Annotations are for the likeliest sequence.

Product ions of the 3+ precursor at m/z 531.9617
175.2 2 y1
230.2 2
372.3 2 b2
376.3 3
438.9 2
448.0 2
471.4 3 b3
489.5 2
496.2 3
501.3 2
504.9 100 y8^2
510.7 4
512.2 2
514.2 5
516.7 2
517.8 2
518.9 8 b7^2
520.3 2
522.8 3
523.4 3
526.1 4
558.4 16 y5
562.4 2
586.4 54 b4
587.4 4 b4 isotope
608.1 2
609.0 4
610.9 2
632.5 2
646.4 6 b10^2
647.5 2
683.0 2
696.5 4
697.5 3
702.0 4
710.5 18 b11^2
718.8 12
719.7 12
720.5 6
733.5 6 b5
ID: [+229.1629]-AAVDFFRPSAQR
Est. probability: 99%
Other candidates: nothing close
Mods: a TMT 6/10/11-plex tag on the N-terminus | Formula: C69[13C]4H113N20[15N]O19 | Precursor error: +0.4 ppm | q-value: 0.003 | Measured neutral mass: 1592.863 Da | Cleavage: one end was not made by the enzyme | Stretches of unproven order: A1-A2, F6-R7, P8-A10

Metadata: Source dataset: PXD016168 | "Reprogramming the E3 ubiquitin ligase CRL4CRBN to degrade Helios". The sample was prepared from Homo sapiens. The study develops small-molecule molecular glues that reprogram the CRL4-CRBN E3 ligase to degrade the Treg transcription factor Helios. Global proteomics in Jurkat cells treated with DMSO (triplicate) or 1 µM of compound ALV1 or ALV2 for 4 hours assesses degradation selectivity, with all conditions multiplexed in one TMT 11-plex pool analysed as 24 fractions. Sample conditions: run type: fraction series; strain: Jurkat; material: cells; health: T-cell acute lymphoblastic leukemia cell line; time: 4 hours; tmt channels: vehicle (DMSO) x3, ALV1 1 µM, ALV2 1 µM; fraction: 17. The enzyme used for digestion was trypsin. Peptides were fragmented with CID and the spectra were recorded on Orbitrap Fusion Lumos. Fragment tolerance: 0.5 m/z.